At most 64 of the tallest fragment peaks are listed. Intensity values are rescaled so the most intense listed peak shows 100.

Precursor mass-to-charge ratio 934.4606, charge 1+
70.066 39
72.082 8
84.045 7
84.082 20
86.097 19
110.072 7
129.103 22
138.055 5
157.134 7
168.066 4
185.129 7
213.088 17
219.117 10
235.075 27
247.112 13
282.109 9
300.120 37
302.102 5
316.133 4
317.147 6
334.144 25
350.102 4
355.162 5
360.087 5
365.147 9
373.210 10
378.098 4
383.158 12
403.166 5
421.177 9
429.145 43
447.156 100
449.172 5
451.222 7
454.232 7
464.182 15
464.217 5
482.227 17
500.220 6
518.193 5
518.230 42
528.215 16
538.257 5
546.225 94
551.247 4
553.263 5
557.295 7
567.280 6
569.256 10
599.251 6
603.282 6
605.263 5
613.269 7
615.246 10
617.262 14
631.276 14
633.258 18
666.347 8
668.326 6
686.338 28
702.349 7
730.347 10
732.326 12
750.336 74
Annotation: 70.066 (immonium P); 72.082 (immonium V); 86.097 (immonium L/I); 157.134 (a2); 185.129 (b2); 282.109 (internal PDS-H2O); 300.120 (internal PDS); 316.133 (internal SM[Oxidation]V-H2O); 334.144 (internal SM[Oxidation]V); 350.102 (internal DSM[Oxidation]); 421.177 (internal SM[Oxidation]VS); 447.156 (internal PDSM[Oxidation]); 449.172 (internal DSM[Oxidation]V); 451.222 (y4); 538.257 (y5); 546.225 (internal PDSM[Oxidation]V); 567.280 (b6-CH4SO); 603.282 (a6); 613.269 (b6-H2O); 631.276 (b6); 633.258 (internal PDSM[Oxidation]VS); 666.347 (b7-CH4SO); 686.338 (y7-CH4SO); 702.349 (a7); 730.347 (b7); 732.326 (y7-H2O); 750.336 (y7)
Hits:
#1 ALPDSM[Oxidation]VSV, 99%
Modified residues: oxidation on M6
Chemical formula: C39H67N9O15S
Calculated monoisotopic mass: 933.4477 Da
Precursor error: +6.0 ppm
Explained intensity: 58%
Cleavages seen: 5 of 8
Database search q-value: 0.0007
Protein's organism: Homo sapiens

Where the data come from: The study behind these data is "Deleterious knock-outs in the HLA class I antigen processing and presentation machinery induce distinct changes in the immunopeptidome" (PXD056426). The sample was prepared from Homo sapiens. Experimental condition: strain: HAP1; material: cultured cells; extract: HLA class I immunopeptides (W6/32 immunoprecipitation). Protease treatment was omitted before the peptides were measured. How were the spectra acquired? On Q Exactive HF, using HCD.